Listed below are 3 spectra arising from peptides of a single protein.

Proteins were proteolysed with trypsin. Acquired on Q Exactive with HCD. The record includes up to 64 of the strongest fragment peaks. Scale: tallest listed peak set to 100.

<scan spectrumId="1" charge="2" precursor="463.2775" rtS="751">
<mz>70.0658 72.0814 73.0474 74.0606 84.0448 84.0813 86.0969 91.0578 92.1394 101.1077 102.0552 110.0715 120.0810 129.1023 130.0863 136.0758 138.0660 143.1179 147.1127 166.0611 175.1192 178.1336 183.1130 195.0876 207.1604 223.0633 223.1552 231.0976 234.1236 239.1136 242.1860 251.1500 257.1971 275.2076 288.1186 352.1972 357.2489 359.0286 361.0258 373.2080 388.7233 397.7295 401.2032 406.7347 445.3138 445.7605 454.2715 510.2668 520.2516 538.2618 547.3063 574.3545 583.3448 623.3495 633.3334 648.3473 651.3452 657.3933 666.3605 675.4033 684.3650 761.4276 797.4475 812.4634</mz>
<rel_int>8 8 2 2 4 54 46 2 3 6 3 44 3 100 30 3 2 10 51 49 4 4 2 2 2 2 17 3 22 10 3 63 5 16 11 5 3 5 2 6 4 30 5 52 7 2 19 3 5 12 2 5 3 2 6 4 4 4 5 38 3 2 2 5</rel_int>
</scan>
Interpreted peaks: 74.0606 imm. T, 84.0448 imm. E-H2O, 84.0813 imm. K-NH3, 86.0969 imm. L/I, 101.1077 imm. K, 102.0552 imm. E, 110.0715 imm. H, 129.1023 y1-H2O, 130.0863 y1-NH3, 147.1127 y1, 223.1552 a2, 231.0976 internal TE, 239.1136 internal HT, 242.1860 internal IK, 251.1500 b2, 257.1971 y2-H2O, 275.2076 y2, 288.1186 internal TEG, 352.1972 b3, 397.7295 y7-H2O²⁺, 401.2032 internal TEGI, 406.7347 y7²⁺, 445.3138 y4, 454.2715 p-H2O²⁺, 510.2668 a5, 520.2516 b5-H2O, 538.2618 b5, 574.3545 y5, 623.3495 a6, 633.3334 b6-H2O, 651.3452 b6, 657.3933 y6-H2O, 675.4033 y6, 761.4276 b7-H2O, 812.4634 y7
Match: IHTEGIKK
Confidence: 99%
Alternatives: none

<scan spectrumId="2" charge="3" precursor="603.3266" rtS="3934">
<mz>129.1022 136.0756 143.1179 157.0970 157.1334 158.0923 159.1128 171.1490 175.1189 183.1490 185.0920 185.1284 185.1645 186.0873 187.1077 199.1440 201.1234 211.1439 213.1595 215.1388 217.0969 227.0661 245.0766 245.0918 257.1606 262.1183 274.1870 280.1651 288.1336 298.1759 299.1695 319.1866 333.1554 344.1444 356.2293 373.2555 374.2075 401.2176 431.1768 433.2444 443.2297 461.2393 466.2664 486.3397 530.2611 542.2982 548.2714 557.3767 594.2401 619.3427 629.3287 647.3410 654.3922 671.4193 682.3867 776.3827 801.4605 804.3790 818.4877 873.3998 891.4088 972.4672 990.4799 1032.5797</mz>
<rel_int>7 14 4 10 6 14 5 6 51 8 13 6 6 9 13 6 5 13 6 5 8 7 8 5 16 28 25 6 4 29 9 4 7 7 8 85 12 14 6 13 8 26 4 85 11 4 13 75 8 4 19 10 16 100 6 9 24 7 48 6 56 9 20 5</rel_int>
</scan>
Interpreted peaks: 136.0756 imm. Y, 157.0970 a2, 157.1334 internal AI-CO, 158.0923 y1-NH3, 159.1128 internal SV-CO, 171.1490 internal VV-CO, 175.1189 y1, 183.1490 internal PL-CO, 185.0920 b2, 185.1284 internal AI, 185.1645 internal IV-CO, 186.0873 internal NA, 187.1077 internal SV, 199.1440 internal VV, 211.1439 internal PL, 213.1595 internal IV, 227.0661 internal ED-H2O, 245.0766 internal ED, 257.1606 y2-NH3, 262.1183 internal FN, 274.1870 y2, 280.1651 b3-H2O, 298.1759 b3, 299.1695 internal NAI, 333.1554 internal FNA, 344.1444 internal VED, 356.2293 y3-NH3, 373.2555 y3, 374.2075 internal PLY, 431.1768 internal SVED, 433.2444 a4, 443.2297 b4-H2O, 461.2393 b4, 486.3397 y4, 530.2611 b5-H2O, 548.2714 b5, 557.3767 y5, 619.3427 a6, 629.3287 b6-H2O, 647.3410 b6, 654.3922 y6-NH3, 671.4193 y6, 776.3827 b7, 801.4605 y7-NH3, 818.4877 y7, 873.3998 b8-H2O, 891.4088 b8, 972.4672 b9-H2O, 990.4799 b9, 1032.5797 y9
Match: SPLYSVEDVFNAIVVR
Confidence: 99%
Alternatives: none

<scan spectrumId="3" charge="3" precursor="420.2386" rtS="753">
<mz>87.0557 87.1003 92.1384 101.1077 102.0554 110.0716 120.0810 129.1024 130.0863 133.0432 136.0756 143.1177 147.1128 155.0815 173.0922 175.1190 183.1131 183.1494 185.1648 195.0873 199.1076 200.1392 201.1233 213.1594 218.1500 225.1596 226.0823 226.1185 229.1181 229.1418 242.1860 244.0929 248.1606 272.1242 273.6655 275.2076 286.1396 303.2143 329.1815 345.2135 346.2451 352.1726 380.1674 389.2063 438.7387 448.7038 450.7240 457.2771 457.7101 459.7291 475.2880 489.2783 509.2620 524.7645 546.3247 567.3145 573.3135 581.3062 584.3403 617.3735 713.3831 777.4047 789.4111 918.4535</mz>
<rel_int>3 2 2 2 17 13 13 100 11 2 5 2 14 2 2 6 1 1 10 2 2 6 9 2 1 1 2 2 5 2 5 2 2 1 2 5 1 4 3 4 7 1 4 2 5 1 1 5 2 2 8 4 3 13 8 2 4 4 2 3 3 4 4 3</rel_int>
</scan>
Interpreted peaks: 87.0557 imm. N, 101.1077 imm. K, 102.0554 imm. E, 129.1024 y1-H2O, 130.0863 y1-NH3, 147.1128 y1, 225.1596 b2-NH3, 229.1418 y4-H2O²⁺, 242.1860 b2, 272.1242 internal AEA, 273.6655 y5²⁺, 275.2076 y2, 329.1815 y6-H2O²⁺, 346.2451 y3, 450.7240 y8-H2O²⁺, 457.2771 y4-H2O, 459.7291 y8²⁺, 475.2880 y4, 509.2620 y9²⁺, 546.3247 y5, 567.3145 b5-NH3, 573.3135 y10²⁺, 584.3403 b5, 713.3831 b6, 789.4111 y7, 918.4535 y8
Match: LKVENEAEAKK
Confidence: 99%
Alternatives: none

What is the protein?
Homoserine dehydrogenase (Cthe_1376, A3DF79, Acetivibrio thermocellus).

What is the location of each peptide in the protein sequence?
IHTEGIKK (218-225), SPLYSVEDVFNAIVVR (267-282), LKVENEAEAKK (346-356).

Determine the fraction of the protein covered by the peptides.
The covered part amounts to 35 of 415 residues (8%).